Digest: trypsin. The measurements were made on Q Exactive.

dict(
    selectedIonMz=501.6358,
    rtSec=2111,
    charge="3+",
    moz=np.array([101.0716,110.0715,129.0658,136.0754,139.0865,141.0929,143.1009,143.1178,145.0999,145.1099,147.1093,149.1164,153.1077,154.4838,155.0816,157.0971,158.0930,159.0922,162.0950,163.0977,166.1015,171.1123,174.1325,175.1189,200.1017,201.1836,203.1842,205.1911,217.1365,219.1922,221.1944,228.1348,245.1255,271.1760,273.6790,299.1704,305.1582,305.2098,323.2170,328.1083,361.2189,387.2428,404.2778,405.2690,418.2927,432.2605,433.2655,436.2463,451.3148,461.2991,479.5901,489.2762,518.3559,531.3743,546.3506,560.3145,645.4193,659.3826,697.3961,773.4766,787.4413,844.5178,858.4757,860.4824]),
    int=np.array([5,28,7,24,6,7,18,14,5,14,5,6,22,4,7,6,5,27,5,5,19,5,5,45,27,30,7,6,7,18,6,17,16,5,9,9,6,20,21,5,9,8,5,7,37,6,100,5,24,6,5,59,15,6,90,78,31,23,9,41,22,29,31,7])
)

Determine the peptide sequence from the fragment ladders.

For precursor m/z 501.6358 and charge 3+: neutral mass 1501.886 Da.

From the C-terminus, the y series, with water plus one proton (19.018) as its origin:
y1 175.1189: +156.1011 = R
y3 361.2189: +186.1000 = a mass that would fit S + V
y4 432.2605: +71.0416 = A
y5 489.2762: +57.0157 = G
y6 560.3145: +71.0383 = A
y7 659.3826: +99.0681 = V
y 787.4413: +128.0587 = a mass that would fit Q, or A + G
y 858.4757: +71.0344 = A
The last y ion falls 644.42 short of MH+, which corresponds to an unread stretch

b series | from N-terminus | start H+ (1.007):
b1 433.2655: +432.2582 = Q with the terminal +304.21
b2 546.3506: +113.0851 = L/I
b3 645.4193: +99.0687 = V
b 773.4766: +128.0573 = a mass that would fit Q, or A + G
b 844.5178: +71.0412 = A

b 773.4766 plus y 787.4413 differs from the neutral mass plus two protons by 57.02 = G

Reading, N- to C-terminus: [iTRAQ8plex]-QLVAGAVAGA[186.1000 Da]R (unresolved stretches are given as masses). L is written for L/I.

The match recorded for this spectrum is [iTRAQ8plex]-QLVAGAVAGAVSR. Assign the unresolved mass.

VS accounts for the 186.1000 gap (calc. 186.100).
Total: 1501.888 Da calculated, 1501.886 Da from the precursor.

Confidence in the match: confident
Marked peaks: Imm-Q = 101.0716 | internal AG = 129.0658 | internal VA-CO = 143.1178 | y1-NH3 = 158.0930 | internal VA = 171.1123 | y1 = 175.1189 | internal AGA = 200.1017 | internal VAG = 228.1348 | y2-NH3 = 245.1255 | internal VAGA = 299.1704 | whole tag = 305.2098 | y3 = 361.2189 | y4 = 432.2605 | b1 = 433.2655 | y5 = 489.2762 | a2 = 518.3559 | b2 = 546.3506 | y6 = 560.3145 | b3 = 645.4193 | y7 = 659.3826 | b5 = 773.4766 | y9 = 787.4413 | b6 = 844.5178 | y10 = 858.4757